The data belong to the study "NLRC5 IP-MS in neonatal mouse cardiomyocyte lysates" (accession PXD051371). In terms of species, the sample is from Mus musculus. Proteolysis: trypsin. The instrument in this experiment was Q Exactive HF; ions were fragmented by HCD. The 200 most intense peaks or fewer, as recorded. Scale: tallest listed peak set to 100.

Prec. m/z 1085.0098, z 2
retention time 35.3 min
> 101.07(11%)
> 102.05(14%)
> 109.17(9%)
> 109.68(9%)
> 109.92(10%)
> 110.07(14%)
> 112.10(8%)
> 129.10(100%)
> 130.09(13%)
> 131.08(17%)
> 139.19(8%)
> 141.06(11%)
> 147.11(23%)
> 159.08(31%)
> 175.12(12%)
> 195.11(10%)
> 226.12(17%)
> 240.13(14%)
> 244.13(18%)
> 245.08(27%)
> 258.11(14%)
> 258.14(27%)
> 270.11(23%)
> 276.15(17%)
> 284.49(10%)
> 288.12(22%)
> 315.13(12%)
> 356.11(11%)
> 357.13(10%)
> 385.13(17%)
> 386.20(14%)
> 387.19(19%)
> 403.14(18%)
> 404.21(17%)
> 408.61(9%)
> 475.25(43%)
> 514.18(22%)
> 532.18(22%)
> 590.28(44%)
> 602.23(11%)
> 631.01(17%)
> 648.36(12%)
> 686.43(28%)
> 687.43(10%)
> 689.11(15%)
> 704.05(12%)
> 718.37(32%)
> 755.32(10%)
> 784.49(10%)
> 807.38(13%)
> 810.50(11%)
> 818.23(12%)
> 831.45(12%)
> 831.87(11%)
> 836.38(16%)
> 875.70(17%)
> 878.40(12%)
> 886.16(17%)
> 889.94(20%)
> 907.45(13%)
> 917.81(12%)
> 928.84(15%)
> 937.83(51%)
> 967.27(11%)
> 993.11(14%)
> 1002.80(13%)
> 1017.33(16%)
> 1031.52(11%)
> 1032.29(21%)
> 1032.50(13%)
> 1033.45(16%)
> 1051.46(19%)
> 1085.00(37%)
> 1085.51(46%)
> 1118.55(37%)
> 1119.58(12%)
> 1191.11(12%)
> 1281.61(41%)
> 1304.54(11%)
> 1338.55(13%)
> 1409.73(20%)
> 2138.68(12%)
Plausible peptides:
1) GTEDELDKYSEALKDAQEK (0.99)
Mods: none; Calculated mass: 2168.0121 Da; Precursor error: -3.2 ppm; Neutral mass: 2168.005 Da; Order not shown by the fragments: G1-T2, L6-D7, E11-A12
Interpreted peaks:
* 129.10 = y1-18
* 590.28 = y5
* 475.25 = y4
* 1281.61 = y11
* 1118.55 = y10
* 718.37 = y6
* 159.08 = b2
* 258.14 = y2-18
* 245.08 = int(ED)
* 270.11 = b3-18
* 147.11 = y1
* 514.18 = b5-18
* 532.18 = b5
* 288.12 = b3
* 1409.73 = y12
* 1051.46 = b9
* 387.19 = y3-17
* 244.13 = int(DK)
* 403.14 = b4
* 385.13 = b4-18
* 131.08 = a2
* 404.21 = y3
* 276.15 = y2
* 1033.45 = b9-18
* 102.05 = immonium E
* 258.11 = int(QE)
* 386.20 = y3-18
* 1338.55 = b12
* 130.09 = y1-17
* 831.45 = y7
* 315.13 = int(DAQ)
* 141.06 = b2-18
* 101.07 = immonium Q
* 1031.52 = y9